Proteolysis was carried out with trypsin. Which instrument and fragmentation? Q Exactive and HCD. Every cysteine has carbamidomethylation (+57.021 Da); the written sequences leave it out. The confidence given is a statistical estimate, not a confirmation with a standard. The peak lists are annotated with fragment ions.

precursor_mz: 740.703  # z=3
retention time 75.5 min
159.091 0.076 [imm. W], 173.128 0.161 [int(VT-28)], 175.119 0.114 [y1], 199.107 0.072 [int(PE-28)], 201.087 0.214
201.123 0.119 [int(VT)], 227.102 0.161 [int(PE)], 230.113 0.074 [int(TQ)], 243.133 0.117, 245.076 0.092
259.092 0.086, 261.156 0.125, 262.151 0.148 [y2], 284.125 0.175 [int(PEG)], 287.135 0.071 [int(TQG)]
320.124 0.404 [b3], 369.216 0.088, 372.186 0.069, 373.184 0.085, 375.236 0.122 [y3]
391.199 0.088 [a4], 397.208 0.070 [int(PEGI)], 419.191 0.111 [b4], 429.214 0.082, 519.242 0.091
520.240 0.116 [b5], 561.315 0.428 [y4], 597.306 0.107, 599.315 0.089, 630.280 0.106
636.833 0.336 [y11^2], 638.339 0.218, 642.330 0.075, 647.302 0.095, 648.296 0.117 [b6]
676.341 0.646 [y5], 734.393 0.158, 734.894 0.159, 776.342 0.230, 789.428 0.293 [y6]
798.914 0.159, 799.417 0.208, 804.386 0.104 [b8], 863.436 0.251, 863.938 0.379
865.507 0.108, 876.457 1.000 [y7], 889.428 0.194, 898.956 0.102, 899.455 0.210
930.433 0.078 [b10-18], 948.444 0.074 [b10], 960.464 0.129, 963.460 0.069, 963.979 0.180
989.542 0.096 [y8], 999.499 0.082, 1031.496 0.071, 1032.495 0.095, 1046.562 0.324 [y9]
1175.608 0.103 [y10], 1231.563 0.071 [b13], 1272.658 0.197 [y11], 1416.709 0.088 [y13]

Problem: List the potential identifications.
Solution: GDFVTQGVGSPEGISIDWISR, high, 99%

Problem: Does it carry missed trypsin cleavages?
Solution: No.

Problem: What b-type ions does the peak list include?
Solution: b3, b4, b5, b6, b8, b10 and b13.

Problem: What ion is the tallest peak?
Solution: m/z 876.457 is assigned as y7, that is, the last 7 residues (SIDWISR), charge 1+.

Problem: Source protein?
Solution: Nidogen (PSYICH_LOCUS5710, A0A9P0GBN4), residues 1099 to 1119.